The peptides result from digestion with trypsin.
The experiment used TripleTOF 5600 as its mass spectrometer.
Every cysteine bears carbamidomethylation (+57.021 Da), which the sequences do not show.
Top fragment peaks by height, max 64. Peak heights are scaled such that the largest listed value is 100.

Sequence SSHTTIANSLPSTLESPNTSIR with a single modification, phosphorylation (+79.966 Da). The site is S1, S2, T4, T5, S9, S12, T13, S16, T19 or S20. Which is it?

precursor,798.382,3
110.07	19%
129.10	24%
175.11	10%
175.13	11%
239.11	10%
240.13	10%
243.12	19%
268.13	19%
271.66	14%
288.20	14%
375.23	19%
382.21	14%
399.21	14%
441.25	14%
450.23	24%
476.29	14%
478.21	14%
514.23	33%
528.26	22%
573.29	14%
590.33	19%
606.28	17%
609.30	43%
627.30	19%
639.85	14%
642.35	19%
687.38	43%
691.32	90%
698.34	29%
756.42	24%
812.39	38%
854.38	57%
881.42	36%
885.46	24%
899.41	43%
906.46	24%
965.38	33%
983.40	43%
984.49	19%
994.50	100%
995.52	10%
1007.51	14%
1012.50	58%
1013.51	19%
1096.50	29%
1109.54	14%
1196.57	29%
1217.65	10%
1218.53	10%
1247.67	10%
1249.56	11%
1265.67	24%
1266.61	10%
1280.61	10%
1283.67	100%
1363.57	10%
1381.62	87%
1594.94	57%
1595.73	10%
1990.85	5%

Modification at S16 explains y7 at 854.38, y8 at 983.40 and y9 at 1096.50; modification at T13 does not. Localization to S16 is in line with y5 at 590.33 and y6 at 687.38; localization to T19 is not. The modification must be on S16, not on S12, to fit y7 at 854.38, y8 at 983.40 and y9 at 1096.50. With the modification at S16, the peptide reads SSHTTIANSLPSTLES[+79.9663]PNTSIR.

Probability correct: 99%
Ions assigned: 288.20 is y2 +IR, 375.23 is y3 +S, 590.33 is y5 +NT, 687.38 is y6 +P, 854.38 is y7 +S[+79.9663], 983.40 is y8 +E, 1096.50 is y9 +L, 1381.62 is y12 +PST, 691.32 is y12^2, 514.23 is b5, 627.30 is b6 +I, 698.34 is b7 +A, 812.39 is b8 +N, 899.41 is b9 +S, 1012.50 is b10 +L, 1109.54 is b11 +P, 1196.57 is b12 +S, 573.29 is y5-NH3, 965.38 is y8-H2O, 1283.67 is y12-H3PO4, 609.30 is b6-H2O, 881.42 is b9-H2O, 994.50 is b10-H2O, 1280.61 is b13-NH3, 528.26 is PSTLE internal, 110.07 is immonium H